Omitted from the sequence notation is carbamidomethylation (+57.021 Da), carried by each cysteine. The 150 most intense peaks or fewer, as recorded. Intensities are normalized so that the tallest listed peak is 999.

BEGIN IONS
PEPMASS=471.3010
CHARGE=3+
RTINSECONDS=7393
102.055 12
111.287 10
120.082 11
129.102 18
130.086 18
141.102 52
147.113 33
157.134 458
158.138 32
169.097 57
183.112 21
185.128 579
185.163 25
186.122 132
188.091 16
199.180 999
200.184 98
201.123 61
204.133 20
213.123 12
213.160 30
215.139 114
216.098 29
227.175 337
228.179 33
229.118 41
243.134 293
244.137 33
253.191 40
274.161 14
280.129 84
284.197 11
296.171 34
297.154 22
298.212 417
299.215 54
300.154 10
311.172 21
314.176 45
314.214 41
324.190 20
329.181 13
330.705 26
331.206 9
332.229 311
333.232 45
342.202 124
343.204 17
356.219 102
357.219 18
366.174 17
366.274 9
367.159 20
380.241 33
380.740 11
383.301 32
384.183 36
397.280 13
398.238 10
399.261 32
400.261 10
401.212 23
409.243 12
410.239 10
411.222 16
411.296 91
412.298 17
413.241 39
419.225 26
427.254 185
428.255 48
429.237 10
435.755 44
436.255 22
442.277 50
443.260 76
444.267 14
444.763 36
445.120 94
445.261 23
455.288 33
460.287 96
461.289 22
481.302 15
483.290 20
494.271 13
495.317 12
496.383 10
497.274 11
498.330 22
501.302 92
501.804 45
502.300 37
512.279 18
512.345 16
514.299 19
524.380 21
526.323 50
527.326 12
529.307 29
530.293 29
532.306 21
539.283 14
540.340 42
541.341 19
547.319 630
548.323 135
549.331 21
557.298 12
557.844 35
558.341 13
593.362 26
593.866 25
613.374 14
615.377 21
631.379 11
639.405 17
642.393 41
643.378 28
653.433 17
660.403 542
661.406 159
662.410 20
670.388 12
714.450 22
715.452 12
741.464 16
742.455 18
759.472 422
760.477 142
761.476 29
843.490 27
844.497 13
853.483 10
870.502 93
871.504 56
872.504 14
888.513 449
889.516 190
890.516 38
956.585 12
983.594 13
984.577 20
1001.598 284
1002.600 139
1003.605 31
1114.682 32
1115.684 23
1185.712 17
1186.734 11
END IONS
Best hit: LIAELLSRAKAVK [90%]
Elemental formula: C64H118N18O17
Monoisotopic mass: 1410.8922 Da
Precursor error: -7.8 ppm
Precursor neutral mass: 1410.881 Da
Order taken from the database: S7-V12
Identified fragments:
ion	m/z
Imm-E	102.055
y(1)-H2O	129.102
y(1)-NH3	130.086
y(1)	147.113
a(2)	199.180
a(2)+i	200.184
b(2)	227.175
b(2)+i	228.179
b(3)	298.212
b(3)+i	299.215
int. ELL	356.219
int. LSR	357.219
y(7)²⁺	380.241
y(7)²⁺+i	380.740
a(4)	399.261
a(4)+i	400.261
b(4)-H2O	409.243
b(4)	427.254
int. LSRA	428.255
a(5)	512.345
b(5)	540.340
b(5)+i	541.341
y(10)²⁺	557.844
y(10)²⁺+i	558.341
y(11)²⁺	593.362
y(11)²⁺+i	593.866
b(6)	653.433
y(7)-H2O	741.464
y(7)-NH3	742.455
y(7)	759.472
y(7)+i	760.477
y(7)+2i	761.476
y(10)	1114.682
y(10)+i	1115.684
y(11)	1185.712
y(11)+i	1186.734

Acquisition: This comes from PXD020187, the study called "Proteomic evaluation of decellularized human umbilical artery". The sample under study is from Homo sapiens. Recorded for this sample: material: umbilical artery; treatment: decellularized (CHAPS then SDS detergent). Cleavage enzyme: trypsin. These are HCD spectra acquired on LTQ.